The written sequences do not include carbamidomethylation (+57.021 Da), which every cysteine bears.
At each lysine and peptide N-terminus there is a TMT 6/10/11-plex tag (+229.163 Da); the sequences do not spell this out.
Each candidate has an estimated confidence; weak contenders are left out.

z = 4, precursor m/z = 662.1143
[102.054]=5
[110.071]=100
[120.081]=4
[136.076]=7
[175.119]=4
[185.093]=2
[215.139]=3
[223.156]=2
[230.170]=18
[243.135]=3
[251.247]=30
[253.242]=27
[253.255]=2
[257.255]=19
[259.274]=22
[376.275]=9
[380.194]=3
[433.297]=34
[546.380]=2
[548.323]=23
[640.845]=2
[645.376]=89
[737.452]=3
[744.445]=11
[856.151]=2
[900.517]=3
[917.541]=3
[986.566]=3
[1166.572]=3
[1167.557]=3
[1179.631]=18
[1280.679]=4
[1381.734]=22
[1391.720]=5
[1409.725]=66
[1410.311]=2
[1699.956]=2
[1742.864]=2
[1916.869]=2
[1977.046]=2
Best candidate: VRPTAYFDTEHLELVPDGK
Confidence: 0.99
Other contenders: none
Mods: only the fixed ones
Elemental formula: C115[13C]8H191N27[15N]2O35
Precursor error: +0.5 ppm
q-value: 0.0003
Protein: Kinesin-like protein (MGAL_10B032452, A0A8B6EJE5)
Position in protein: 31-49
Precursor neutral mass: 2644.428 Da
Interpreted peaks: 376.275 (y1) | 433.297 (y2) | 548.323 (y3) | 645.376 (y4) | 744.445 (y5) | 986.566 (y7) | 917.541 (b6) | 1179.631 (b8) | 1280.679 (b9) | 640.845 (b9(2+)) | 1409.725 (b10) | 737.452 (b5-NH3) | 900.517 (b6-NH3) | 1391.720 (b10-H2O) | 1381.734 (a10) | 215.139 (LE-CO internal) | 243.135 (LE internal) | 380.194 (EHL internal) | 102.054 (imm(E)) | 110.071 (imm(H)) | 120.081 (imm(F)) | 136.076 (imm(Y)) | 230.170 (whole tag)

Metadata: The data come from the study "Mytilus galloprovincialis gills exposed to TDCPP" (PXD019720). The specimen is from Mytilus galloprovincialis. Recorded for this sample: run type: fraction series; material: gills; mixed conditions: control, solvent control (acetone) and TDCPP 10 µg/L at 7 and 28 days; extract: high pH reversed-phase peptide fraction; fraction: fraction 4. Enzyme: trypsin. Spectra were acquired on LTQ Orbitrap Elite.